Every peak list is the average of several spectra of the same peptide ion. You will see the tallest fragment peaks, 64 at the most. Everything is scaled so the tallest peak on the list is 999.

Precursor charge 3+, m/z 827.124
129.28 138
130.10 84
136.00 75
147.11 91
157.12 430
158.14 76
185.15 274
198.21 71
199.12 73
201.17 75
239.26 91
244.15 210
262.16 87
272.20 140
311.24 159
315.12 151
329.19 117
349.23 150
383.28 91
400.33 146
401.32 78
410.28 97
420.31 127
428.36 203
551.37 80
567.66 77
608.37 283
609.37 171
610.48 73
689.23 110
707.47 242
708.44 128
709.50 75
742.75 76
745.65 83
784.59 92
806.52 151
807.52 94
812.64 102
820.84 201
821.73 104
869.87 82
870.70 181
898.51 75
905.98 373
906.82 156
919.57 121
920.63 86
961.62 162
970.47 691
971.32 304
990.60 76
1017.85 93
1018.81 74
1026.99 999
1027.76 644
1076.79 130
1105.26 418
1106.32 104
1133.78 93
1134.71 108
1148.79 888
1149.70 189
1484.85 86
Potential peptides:
* ALSGVIEAVRPEGPLALVVGMASDK, 99%
PTMs: none
Chemical formula: C109H187N29O34S
Intensity explained: 54%
Cleavages seen: 19 of 24
Peak assignments: 129.28 (y1-H2O), 147.11 (y1), 157.12 (a2), 185.15 (b2), 244.15 (y2-H2O or a3), 262.16 (y2), 272.20 (b3), 311.24 (b4-H2O), 329.19 (b4), 349.23 (y3), 400.33 (a5), 410.28 (b5-H2O), 420.31 (y4), 428.36 (b5), 551.37 (y5), 608.37 (y6), 689.23 (b14++), 707.47 (y7), 708.44 (y7 iso1), 742.75 (y15++), 745.65 (b15++), 806.52 (y8), 807.52 (y8 iso1), 820.84 (y16++), 905.98 (y18++), 919.57 (y9), 920.63 (y9 iso1), 970.47 (y19++), 990.60 (y10), 1017.85 (y20-H2O++), 1026.99 (y20++)

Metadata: The sample analysed here came from Zea mays. Which fragmentation method? HCD. MS2 resolution: low (0.5 m/z tolerance).